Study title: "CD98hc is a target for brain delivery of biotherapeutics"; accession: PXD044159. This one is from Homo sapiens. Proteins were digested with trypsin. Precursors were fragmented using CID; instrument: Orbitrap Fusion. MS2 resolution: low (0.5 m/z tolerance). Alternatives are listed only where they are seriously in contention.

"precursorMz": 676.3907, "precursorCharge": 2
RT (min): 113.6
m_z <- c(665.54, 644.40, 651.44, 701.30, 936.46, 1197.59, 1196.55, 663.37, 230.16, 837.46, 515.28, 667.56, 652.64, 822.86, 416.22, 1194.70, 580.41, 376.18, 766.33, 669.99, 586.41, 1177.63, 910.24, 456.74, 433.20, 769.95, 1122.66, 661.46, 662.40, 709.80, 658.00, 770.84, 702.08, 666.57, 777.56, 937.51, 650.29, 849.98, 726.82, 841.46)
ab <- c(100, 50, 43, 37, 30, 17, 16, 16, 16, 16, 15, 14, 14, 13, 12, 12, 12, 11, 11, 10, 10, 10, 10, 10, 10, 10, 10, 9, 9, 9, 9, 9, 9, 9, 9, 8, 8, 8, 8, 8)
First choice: (+229.16)-WVADAFGK(+229.16)
P(correct): 99%
Chemical formula: C59[13C]8H100N12[15N]2O15 | Theoretical neutral mass: 1350.7702 Da | Error: -2.5 ppm | Explained intensity: 38% | Bonds covered: 7 of 7 | Taxon: Homo sapiens | Observed mass: 1350.767 Da
Labelled peaks:
y1	376.18
b1	416.22
y2	433.20
b2	515.28
y3	580.41
b3	586.41
y4	651.44
y4 13C	652.64
precursor-H2O 2+	667.56
b4	701.30
y5	766.33
y6	837.46
y7	936.46
y7 13C	937.51